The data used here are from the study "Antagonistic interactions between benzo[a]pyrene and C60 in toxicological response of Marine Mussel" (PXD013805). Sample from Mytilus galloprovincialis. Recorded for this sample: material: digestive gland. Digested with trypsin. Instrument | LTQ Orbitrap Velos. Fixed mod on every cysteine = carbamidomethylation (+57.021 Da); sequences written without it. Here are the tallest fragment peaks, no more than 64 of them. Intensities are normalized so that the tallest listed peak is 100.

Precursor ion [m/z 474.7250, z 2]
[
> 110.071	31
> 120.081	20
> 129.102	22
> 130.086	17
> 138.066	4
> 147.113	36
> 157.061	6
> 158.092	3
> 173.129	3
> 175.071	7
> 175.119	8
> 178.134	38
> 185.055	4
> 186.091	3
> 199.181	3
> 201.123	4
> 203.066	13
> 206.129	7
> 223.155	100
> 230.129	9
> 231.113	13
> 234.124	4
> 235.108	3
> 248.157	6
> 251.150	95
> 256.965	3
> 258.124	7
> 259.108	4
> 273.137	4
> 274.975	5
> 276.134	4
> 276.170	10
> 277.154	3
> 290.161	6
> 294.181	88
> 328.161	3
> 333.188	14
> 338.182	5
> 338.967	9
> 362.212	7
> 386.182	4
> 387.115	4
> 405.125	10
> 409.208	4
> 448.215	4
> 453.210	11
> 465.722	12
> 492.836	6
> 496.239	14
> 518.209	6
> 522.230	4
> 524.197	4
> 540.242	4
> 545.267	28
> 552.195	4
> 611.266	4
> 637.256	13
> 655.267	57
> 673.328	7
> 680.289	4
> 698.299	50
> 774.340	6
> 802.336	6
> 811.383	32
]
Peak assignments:
- 147.113: y1 +K
- 294.181: y2 +F
- 409.208: y3 +D
- 496.239: y4 +S
- 611.266: y5 +D
- 698.299: y6 +S
- 811.383: y7 +L
- 251.150: b2 +HL
- 338.182: b3 +S
- 453.210: b4 +D
- 540.242: b5 +S
- 655.267: b6 +D
- 802.336: b7 +F
- 129.102: y1-H2O
- 130.086: y1-NH3
- 276.170: y2-H2O
- 277.154: y2-NH3
- 680.289: y6-H2O
- 522.230: b5-H2O
- 637.256: b6-H2O
- 223.155: a2
- 774.340: a7
- 465.722: p-H2O(2+)
- 173.129: int LS-CO
- 175.071: int SD-CO
- 185.055: int SD-H2O
- 201.123: int LS
- 203.066: int SD
- 405.125: int SDSD
- 110.071: imm. H
- 120.081: imm. F
Best hit: HLSDSDFK
Match confidence: near certain
Modifications: none; Formula: C41H61N11O15; Cleavages seen: 7 of 7; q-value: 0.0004; Precursor neutral mass: 947.435 Da; Residues whose order the peaks leave open: none